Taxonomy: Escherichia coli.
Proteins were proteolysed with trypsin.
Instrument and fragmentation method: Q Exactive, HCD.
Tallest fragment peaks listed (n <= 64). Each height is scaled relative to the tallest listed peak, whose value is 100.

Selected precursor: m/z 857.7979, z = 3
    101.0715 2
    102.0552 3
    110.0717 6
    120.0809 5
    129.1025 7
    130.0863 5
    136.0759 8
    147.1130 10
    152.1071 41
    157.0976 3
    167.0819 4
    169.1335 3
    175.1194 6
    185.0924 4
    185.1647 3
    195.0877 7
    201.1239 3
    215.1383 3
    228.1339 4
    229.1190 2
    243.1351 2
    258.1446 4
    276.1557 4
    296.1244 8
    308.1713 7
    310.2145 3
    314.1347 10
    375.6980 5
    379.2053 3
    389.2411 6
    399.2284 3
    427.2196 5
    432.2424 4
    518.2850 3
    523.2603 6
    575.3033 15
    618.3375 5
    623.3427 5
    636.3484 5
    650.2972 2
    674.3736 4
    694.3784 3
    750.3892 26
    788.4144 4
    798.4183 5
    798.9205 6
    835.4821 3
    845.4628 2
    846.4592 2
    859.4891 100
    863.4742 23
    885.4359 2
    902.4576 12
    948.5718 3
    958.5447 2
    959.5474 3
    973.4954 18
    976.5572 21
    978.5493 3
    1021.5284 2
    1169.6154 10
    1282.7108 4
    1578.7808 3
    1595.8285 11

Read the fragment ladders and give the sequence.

Converting the precursor at m/z 857.7979 (3+) to neutral mass gives 2570.372 Da.

Start at 19.018 (water plus a proton) and follow the y series from the C-terminus:
y1 147.1130: +128.0952 = K
y2 276.1557: +129.0427 = E
y3 389.2411: +113.0854 = L/I
y4 518.2850: +129.0439 = E
y5 575.3033: +57.0183 = G
y6 674.3736: +99.0703 = V
y7 788.4144: +114.0408 = N
y8 902.4576: +114.0432 = N
y9 973.4954: +71.0378 = A
y ion 1169.6154: +196.1200 = possibly P + V (order not shown)
y ion 1282.7108: +113.0954 = L/I
y ion 1595.8285: +313.1177 = an unassigned stretch
Final y -> MH+: 975.55 = an unassigned stretch

b-ion ladder, read starting at the N-terminus, from a single proton (1.007):
b2 195.0877: +194.0804 = possibly G + H (order not shown)
b3 308.1713: +113.0836 = L/I
b4 379.2053: +71.0340 = A
b6 523.2603: +144.0550 = possibly G + S (order not shown)
b7 636.3484: +113.0881 = L/I
b8 750.3892: +114.0408 = N
b9 863.4742: +113.0850 = L/I
b10 976.5572: +113.0830 = L/I

Partial sequence: (194.0804 Da)LA(144.0550 Da)LNLL(313.1177 Da)L(196.1200 Da)ANNVGELEK. Leu and Ile weigh the same, so both are written L.

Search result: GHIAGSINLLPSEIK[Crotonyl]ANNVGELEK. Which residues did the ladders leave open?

Gap 194.0804 -> GH (194.080)
Gap 144.0550 -> GS (144.053)
Gap 313.1177 -> PSE (313.127)
Gap 196.1200 -> K[Crotonyl] (196.121)
Whole peptide: calculated 2570.370 Da, measured 2570.372.

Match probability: 0.99
Assignments: imm(E) (102.0552) | imm(H) (110.0717) | y1-H2O (129.1025) | y1-NH3 (130.0863) | y1 (147.1130) | int. VG (157.0976) | int. PS-H2O (167.0819) | int. PS (185.0924) | b2 (195.0877) | int. SI (201.1239) | int. EI-CO (215.1383) | int. IN (228.1339) | int. EI (243.1351) | y2-H2O (258.1446) | y2 (276.1557) | int. PSE-H2O (296.1244) | b3 (308.1713) | int. IK[Crotonyl] (310.2145) | int. PSE (314.1347) | b8^2+ (375.6980) | b4 (379.2053) | y3 (389.2411) | int. LPSE (427.2196) | b9^2+ (432.2424) | y4 (518.2850) | b6 (523.2603) | y5 (575.3033) | b7-H2O (618.3375) | int. PSEIK[Crotonyl] (623.3427) | b7 (636.3484) | y6 (674.3736) | int. PSEIK[Crotonyl]A (694.3784) | b8 (750.3892) | y7 (788.4144) | y14^2+ (798.4183) | y14^2+ isotope (798.9205) | a9 (835.4821) | b9-H2O (845.4628) | b9-H2O isotope (846.4592) | b9 (863.4742) | y8-NH3 (885.4359) | y8 (902.4576) | b10-H2O (958.5447) | y9 (973.4954) | b10 (976.5572) | y10 (1169.6154) | y11 (1282.7108) | y14 (1595.8285)